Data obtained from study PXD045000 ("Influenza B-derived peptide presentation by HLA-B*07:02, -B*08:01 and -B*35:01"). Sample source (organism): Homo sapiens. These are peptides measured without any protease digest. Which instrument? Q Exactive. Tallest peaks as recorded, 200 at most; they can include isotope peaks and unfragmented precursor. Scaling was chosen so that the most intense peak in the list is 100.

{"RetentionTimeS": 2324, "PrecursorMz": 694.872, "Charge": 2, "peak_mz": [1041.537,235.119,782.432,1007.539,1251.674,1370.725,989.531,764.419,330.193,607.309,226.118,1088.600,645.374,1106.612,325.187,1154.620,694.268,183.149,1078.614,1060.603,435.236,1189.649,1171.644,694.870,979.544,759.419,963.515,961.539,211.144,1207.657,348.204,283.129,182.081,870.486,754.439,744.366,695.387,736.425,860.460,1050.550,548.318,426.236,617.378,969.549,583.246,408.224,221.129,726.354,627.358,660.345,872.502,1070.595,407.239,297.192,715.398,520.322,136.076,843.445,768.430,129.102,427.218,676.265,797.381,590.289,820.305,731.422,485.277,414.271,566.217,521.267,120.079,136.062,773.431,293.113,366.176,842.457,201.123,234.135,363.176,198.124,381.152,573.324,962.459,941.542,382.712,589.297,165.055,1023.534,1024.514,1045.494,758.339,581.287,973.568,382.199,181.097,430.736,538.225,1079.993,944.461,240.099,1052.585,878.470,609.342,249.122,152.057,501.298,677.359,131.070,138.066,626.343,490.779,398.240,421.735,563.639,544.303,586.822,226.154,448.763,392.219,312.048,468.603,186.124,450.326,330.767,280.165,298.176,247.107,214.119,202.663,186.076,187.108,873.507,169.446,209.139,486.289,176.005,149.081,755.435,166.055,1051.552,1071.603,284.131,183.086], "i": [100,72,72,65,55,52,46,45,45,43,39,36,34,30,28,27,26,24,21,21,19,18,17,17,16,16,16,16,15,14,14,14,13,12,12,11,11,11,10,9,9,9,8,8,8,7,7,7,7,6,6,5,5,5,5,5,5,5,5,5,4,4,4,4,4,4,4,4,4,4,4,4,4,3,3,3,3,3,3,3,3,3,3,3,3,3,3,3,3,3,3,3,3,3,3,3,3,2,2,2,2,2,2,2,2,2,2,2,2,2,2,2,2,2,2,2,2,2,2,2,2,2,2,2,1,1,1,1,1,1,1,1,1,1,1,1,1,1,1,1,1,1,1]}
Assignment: HPLPTVHPQVTY
Probability correct: 99%
Other possibilities: nothing close
Elemental formula: C65H97N17O17 | Explained intensity: 69% | Bond coverage: 8 of 11 | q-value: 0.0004 | Neutral mass: 1387.729 Da
What each peak is: 136.076 imm(Y), 182.081 y1, 183.086 y1 iso1, 183.149 int(PL-CO), 198.124 int(PQ-CO), 201.123 int(TV), 211.144 int(PL), 226.118 int(PQ), 235.119 b2, 280.165 int(PTV-H2O), 283.129 y2, 284.131 y2 iso1, 298.176 int(PTV), 325.187 int(PQV), 330.193 b3-H2O, 348.204 b3, 363.176 int(HPQ), 382.199 y3, 382.712 b7-H2O²⁺, 426.236 int(PQVT), 435.236 int(PTVH), 521.267 y9²⁺, 589.297 y5-H2O, 607.309 y5, 617.378 a6, 626.343 y11²⁺, 627.358 b6-H2O, 645.374 b6, 660.345 int(PTVHPQ), 694.870 parent²⁺, 726.354 y6-H2O, 744.366 y6, 754.439 a7, 764.419 b7-H2O, 782.432 b7, 979.544 a9, 989.531 b9-H2O, 1007.539 b9, 1023.534 y9-H2O, 1024.514 y9-NH3, 1041.537 y9, 1078.614 a10, 1088.600 b10-H2O, 1106.612 b10, 1154.620 y10, 1189.649 b11-H2O, 1207.657 b11, 1251.674 y11